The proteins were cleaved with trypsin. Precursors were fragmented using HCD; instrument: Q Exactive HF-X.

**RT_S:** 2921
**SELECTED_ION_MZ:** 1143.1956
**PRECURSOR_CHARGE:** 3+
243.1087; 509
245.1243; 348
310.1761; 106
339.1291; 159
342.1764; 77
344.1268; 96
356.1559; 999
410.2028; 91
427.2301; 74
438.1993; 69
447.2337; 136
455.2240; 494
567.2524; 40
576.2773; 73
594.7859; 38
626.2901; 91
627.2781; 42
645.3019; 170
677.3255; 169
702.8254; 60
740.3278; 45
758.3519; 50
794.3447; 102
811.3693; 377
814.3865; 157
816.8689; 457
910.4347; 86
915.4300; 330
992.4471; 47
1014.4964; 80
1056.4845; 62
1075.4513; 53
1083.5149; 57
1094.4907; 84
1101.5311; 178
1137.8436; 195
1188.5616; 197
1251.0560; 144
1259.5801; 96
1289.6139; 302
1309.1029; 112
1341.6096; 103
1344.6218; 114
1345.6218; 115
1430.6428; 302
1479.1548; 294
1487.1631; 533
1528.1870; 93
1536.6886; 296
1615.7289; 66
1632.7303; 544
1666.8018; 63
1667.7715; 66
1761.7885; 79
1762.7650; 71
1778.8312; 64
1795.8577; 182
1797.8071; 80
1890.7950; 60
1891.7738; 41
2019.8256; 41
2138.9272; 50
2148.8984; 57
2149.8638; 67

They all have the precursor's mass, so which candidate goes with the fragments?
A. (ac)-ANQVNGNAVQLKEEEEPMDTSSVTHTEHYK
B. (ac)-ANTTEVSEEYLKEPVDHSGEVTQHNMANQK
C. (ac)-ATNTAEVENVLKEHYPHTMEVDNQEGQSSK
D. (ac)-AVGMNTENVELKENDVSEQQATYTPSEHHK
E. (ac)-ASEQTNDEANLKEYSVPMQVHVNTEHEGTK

A
Matched b and y ions by option: 30 for A, 1 for B, 1 for C, 0 for D and 3 for E.

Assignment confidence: 0.99
Peaks accounted for: 310.1761 is y2; 447.2337 is y3; 576.2773 is y4; 677.3255 is y5; 814.3865 is y6; 915.4300 is y7; 1014.4964 is y8; 1101.5311 is y9; 1188.5616 is y10; 594.7859 is y10(2+); 1289.6139 is y11; 645.3019 is y11(2+); 702.8254 is y12(2+); 1632.7303 is y14; 816.8689 is y14(2+); 1761.7885 is y15; 1890.7950 is y16; 2148.8984 is y18; 1259.5801 is y21(2+); 1309.1029 is y22(2+); 1344.6218 is y23(2+); 1487.1631 is y26(2+); 356.1559 is b3; 455.2240 is b4; 626.2901 is b6; 740.3278 is b7; 811.3693 is b8; 910.4347 is b9; 1666.8018 is b15; 1795.8577 is b16; 1083.5149 is y9-H2O; 1251.0560 is y21-NH3(2+); 1528.1870 is y27-NH3(2+); 339.1291 is b3-NH3; 438.1993 is b4-NH3; 794.3447 is b8-NH3; 1778.8312 is b16-NH3; 427.2301 is a4; 243.1087 is int NQ; 342.1764 is int NQV; 344.1268 is int PMD